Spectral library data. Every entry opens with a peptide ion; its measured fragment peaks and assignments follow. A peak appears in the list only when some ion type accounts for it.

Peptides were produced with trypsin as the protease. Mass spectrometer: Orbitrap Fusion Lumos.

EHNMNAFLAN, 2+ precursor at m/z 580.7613
BEGIN PEAKS
- 697.269 : 100 b6
- 844.335 : 79 b7
- 133.061 : 68 y1
- 120.080 : 42 immonium F
- 204.098 : 35 y2
- 679.258 : 31 b6-18
- 187.071 : 28 y2-17
- 816.343 : 26 a7
- 827.313 : 22 b7-17
- 626.233 : 19 b5
- 680.250 : 19 b6-17
- 957.419 : 18 b8
- 381.151 : 17 b3
- 267.108 : 16 b2
- 669.275 : 14 a6
- 608.223 : 11 b5-18
- 363.141 : 10 b3-18
- 826.330 : 9 b7-18
- 512.191 : 8 b4
- 431.171 : 7 int NMNA
- 940.397 : 7 b8-17
- 185.128 : 6 int LA
- 494.181 : 6 b4-18
- 249.097 : 5 b2-18
- 1028.456 : 5 b9
- 317.181 : 5 y3
- 609.213 : 5 b5-17
- 340.627 : 5 b6-17^2+
- 929.426 : 4 a8
END PEAKS
Probability: 99%

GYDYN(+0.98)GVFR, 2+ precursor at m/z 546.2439
BEGIN PEAKS
- 193.097 : 100 a2
- 871.396 : 86 y7
- 593.305 : 84 y5
- 756.368 : 81 y6
- 136.076 : 74 immonium Y
- 478.278 : 67 y4
- 221.092 : 29 b2
- 336.120 : 20 b3
- 175.119 : 19 y1
- 251.103 : 16 int YD-28
- 576.279 : 11 y5-17
- 120.081 : 9 immonium F
- 279.098 : 9 int YD
- 853.387 : 8 y7-18
- 322.188 : 6 y2
- 419.191 : 5 int N(+0.98)GVF
- 305.162 : 5 y2-17
END PEAKS
Probability: 99%

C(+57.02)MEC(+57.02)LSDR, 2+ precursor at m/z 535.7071
BEGIN PEAKS
- 779.336 : 100 y6
- 650.294 : 46 y5
- 910.375 : 24 y7
- 264.084 : 22 a2
- 175.119 : 21 y1
- 761.326 : 20 y6-18
- 377.179 : 19 y3
- 490.263 : 18 y4
- 133.043 : 11 a1
- 292.079 : 11 b2
- 421.122 : 10 b3
- 360.152 : 3 y3-17
- 158.092 : 3 y1-17
- 290.081 : 3 int EC(+57.02)
- 633.268 : 3 y5-17
- 290.146 : 2 y2
- 272.070 : 2 int EC(+57.02)-18
- 104.053 : 2 immonium M
END PEAKS
Probability: 99%

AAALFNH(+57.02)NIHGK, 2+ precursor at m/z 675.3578
BEGIN PEAKS
- 1023.504 : 100 y8
- 1009.513 : 66 b9
- 896.431 : 62 b8
- 981.523 : 61 a9
- 214.118 : 55 b3
- 1136.586 : 55 y9
- 1207.621 : 53 y10
- 204.134 : 46 y2
- 143.082 : 39 b2
- 1118.578 : 38 a10
- 876.438 : 34 y7
- 341.193 : 30 y3
- 1146.571 : 28 b10
- 129.102 : 26 y1-18
- 868.440 : 23 a8
- 147.113 : 20 y1
- 782.390 : 16 b7
- 639.832 : 10 y11^2+
- 536.256 : 9 int NH(+57.02)NI
- 570.240 : 9 int FNH(+57.02)N
- 195.088 : 9 int HG
- 1006.477 : 8 y8-17
- 762.396 : 8 y6
END PEAKS
Probability: 90%

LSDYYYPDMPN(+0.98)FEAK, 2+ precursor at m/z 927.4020
BEGIN PEAKS
- 1049.463 : 100 y9
- 706.341 : 90 y6
- 837.383 : 43 y7
- 489.197 : 39 int PN(+0.98)FE
- 316.149 : 33 b3
- 366.129 : 31 int SDY
- 494.260 : 31 y4
- 1212.524 : 27 y10
- 298.139 : 25 b3-18
- 451.219 : 22 a4
- 344.127 : 18 int PDM
- 560.235 : 17 int PN(+0.98)FEA
- 201.122 : 17 b2
- 360.154 : 17 int PN(+0.98)F
- 556.205 : 14 int PDMPN(+0.98)
- 461.204 : 12 b4-18
- 479.210 : 12 b4
- 952.413 : 12 y8
- 183.112 : 10 b2-18
- 218.149 : 9 y2
- 442.159 : 9 int DYY
- 688.330 : 8 y6-18
- 703.276 : 8 int PDMPN(+0.98)F
END PEAKS
Probability: 98%